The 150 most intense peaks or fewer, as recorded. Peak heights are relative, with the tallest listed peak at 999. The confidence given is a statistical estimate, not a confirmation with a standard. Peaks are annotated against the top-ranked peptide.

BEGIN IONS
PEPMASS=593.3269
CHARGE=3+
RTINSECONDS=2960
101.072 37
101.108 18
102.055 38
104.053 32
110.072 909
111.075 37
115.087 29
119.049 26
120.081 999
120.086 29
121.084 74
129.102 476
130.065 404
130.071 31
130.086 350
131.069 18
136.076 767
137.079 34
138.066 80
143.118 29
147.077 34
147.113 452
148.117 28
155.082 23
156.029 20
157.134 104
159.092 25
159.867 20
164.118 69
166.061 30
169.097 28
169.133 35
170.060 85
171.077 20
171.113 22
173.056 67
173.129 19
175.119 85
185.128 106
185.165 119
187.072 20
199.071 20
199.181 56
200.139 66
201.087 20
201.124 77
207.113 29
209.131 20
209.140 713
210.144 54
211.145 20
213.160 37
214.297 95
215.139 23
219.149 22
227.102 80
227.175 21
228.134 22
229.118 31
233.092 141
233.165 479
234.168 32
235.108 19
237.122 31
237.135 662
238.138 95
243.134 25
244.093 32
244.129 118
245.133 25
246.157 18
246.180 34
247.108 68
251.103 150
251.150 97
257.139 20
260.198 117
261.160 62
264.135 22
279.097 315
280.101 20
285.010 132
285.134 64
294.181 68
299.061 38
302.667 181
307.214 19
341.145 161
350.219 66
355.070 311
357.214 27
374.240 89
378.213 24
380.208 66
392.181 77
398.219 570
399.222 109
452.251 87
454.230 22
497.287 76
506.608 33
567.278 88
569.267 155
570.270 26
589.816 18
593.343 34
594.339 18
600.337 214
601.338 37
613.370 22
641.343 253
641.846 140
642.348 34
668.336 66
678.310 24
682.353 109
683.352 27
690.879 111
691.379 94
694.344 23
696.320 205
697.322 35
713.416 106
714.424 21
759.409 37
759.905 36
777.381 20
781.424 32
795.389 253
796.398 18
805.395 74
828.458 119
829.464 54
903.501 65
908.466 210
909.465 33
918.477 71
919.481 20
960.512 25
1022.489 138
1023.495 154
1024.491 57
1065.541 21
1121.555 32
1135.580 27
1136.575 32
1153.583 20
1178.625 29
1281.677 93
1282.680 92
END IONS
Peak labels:
m/z 147.113: y1 +K
m/z 260.198: y2 +I
m/z 374.240: y3 +N
m/z 600.337: y5 +PE
m/z 713.416: y6 +I
m/z 357.214: y6++
m/z 828.458: y7 +D
m/z 1281.677: y11
m/z 641.343: y11++
m/z 690.879: y12++ +V
m/z 759.409: y13++ +H
m/z 506.608: y13+++
m/z 261.160: b2 +FL
m/z 398.219: b3 +H
m/z 497.287: b4 +V
m/z 1065.541: b9
m/z 1178.625: b10 +I
m/z 589.816: b10++
m/z 129.102: y1-H2O
m/z 130.086: y1-NH3
m/z 682.353: y12-NH3++
m/z 380.208: b3-H2O
m/z 694.344: b12-NH3++
m/z 233.165: a2
m/z 341.145: int PEN
m/z 350.219: int LHV
m/z 454.230: int IPEN
m/z 569.267: int PARED
m/z 101.108: imm(K)
m/z 102.055: imm(E)
m/z 110.072: imm(H)
m/z 120.081: imm(F)
m/z 111.075: imm(H) isotope
m/z 121.084: imm(F) isotope
m/z 148.117: y1 isotope
m/z 234.168: a2 isotope
m/z 399.222: b3 isotope
m/z 570.270: int PARED isotope
m/z 601.338: y5 isotope
m/z 641.846: y11++ isotope
m/z 642.348: y11++ 2nd isotope
m/z 691.379: y12++ isotope
m/z 714.424: y6 isotope
m/z 759.905: y13++ isotope
m/z 829.464: y7 isotope
m/z 1282.680: y11 isotope
Top candidate: FLHVPAREDIPENIK
Assignment confidence: 0.99
Could also be: none close
Mods: none; Molecular formula: C81H128N22O23; Precursor error: +3.7 ppm; Backbone bonds with an ion: 9 of 14; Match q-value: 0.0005; Residues the ladder does not order: F1-L2, P5-E8, P11-E12

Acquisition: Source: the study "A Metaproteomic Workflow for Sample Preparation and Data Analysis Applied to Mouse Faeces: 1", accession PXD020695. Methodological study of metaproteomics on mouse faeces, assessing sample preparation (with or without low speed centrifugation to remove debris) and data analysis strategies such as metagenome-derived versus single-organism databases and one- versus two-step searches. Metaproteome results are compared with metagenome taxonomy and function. Conditions of this sample: organism: mouse gut metagenome; material: faeces. Protease for the digest: trypsin. Acquisition: HCD on Q Exactive HF.